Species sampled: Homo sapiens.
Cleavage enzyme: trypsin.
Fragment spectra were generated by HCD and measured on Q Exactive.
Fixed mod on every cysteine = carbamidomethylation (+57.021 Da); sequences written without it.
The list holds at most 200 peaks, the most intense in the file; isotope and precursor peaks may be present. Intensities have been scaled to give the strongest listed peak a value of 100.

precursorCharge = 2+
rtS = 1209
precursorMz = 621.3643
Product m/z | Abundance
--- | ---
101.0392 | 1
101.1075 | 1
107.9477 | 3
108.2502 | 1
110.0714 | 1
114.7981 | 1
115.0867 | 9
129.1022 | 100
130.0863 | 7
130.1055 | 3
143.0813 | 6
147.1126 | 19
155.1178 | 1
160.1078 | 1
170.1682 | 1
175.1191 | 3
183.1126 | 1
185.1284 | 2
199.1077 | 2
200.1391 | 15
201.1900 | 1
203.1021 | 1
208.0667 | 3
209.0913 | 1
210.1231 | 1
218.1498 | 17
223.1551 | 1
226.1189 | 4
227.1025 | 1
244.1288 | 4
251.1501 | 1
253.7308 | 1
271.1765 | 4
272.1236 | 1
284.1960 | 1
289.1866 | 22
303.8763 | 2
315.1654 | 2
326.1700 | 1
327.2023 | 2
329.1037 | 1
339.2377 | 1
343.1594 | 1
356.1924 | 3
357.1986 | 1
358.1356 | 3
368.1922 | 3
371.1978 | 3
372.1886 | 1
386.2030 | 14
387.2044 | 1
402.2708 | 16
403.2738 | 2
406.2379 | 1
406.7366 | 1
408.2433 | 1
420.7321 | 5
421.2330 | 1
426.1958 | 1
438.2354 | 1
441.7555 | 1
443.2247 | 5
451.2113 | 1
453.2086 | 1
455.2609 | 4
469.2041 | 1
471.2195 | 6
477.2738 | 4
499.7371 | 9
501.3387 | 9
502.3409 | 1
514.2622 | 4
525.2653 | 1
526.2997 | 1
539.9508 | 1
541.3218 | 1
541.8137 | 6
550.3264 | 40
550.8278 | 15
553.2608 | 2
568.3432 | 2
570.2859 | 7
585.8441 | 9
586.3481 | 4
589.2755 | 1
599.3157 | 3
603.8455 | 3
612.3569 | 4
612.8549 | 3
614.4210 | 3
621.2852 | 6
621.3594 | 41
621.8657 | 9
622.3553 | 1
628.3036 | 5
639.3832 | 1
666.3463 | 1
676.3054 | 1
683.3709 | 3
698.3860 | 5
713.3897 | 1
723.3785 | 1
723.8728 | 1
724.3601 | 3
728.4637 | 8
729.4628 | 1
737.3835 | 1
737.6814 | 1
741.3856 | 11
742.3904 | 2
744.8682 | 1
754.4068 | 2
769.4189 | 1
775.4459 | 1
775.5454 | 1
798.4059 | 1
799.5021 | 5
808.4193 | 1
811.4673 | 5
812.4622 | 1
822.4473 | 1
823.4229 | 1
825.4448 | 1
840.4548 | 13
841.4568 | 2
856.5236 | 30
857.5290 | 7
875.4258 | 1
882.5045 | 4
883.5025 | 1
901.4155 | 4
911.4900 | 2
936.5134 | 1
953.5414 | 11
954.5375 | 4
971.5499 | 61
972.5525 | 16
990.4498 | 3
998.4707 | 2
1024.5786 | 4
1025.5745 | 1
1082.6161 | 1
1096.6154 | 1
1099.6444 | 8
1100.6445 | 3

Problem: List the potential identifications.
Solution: AAKDGANIVIAAK
Confidence: high

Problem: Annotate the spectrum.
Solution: 101.1075 (immonium K), 115.0867 (a2), 129.1022 (y1-H2O), 130.0863 (y1-NH3), 130.1055 (y1-H2O isotope), 143.0813 (b2), 147.1126 (y1), 185.1284 (int IA), 200.1391 (y2-H2O), 218.1498 (y2), 244.1288 (int KD), 271.1765 (b3), 284.1960 (int VIA), 289.1866 (y3), 315.1654 (int AKD), 327.2023 (int NIV), 356.1924 (int GANI), 357.1986 (int GANI isotope), 358.1356 (int DGAN), 368.1922 (b4-H2O), 371.1978 (b8(2+)), 372.1886 (int AKDG), 386.2030 (b4), 387.2044 (b4 isotope), 402.2708 (y4), 403.2738 (y4 isotope), 420.7321 (b9(2+)), 421.2330 (b9(2+) isotope), 426.1958 (b5-NH3), 443.2247 (b5), 477.2738 (b10(2+)), 501.3387 (y5), 502.3409 (y5 isotope), 514.2622 (b6), 541.3218 (y11-H2O(2+)), 541.8137 (y11-NH3(2+)), 550.3264 (y11(2+)), 550.8278 (y11(2+) isotope), 585.8441 (y12(2+)), 586.3481 (y12(2+) isotope), 612.3569 (precursor-H2O(2+)), 612.8549 (precursor-H2O(2+) isotope), 614.4210 (y6), 621.3594 (precursor(2+)), 621.8657 (precursor(2+) isotope), 628.3036 (b7), 713.3897 (a8), 723.3785 (b8-H2O), 724.3601 (b8-NH3), 728.4637 (y7), 729.4628 (y7 isotope), 741.3856 (b8), 742.3904 (b8 isotope), 799.5021 (y8), 812.4622 (a9), 822.4473 (b9-H2O), 823.4229 (b9-NH3), 840.4548 (b9), 841.4568 (b9 isotope), 856.5236 (y9), 857.5290 (y9 isotope), 936.5134 (b10-NH3), 953.5414 (b10), 954.5375 (b10 isotope), 971.5499 (y10), 972.5525 (y10 isotope), 1024.5786 (b11), 1025.5745 (b11 isotope), 1082.6161 (y11-NH3), 1099.6444 (y11), 1100.6445 (y11 isotope)

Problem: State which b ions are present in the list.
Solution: b2, b3, b4, b5, b6, b7, b8, b9, b10 and b11.

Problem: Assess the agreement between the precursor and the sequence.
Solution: That is an error of +0.1 ppm, since the calculated m/z is 621.3642.

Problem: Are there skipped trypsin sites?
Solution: 1: after K3.

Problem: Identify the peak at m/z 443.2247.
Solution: m/z 443.2247 corresponds to b5, i.e. the first 5 residues (AAKDG), charge 1+.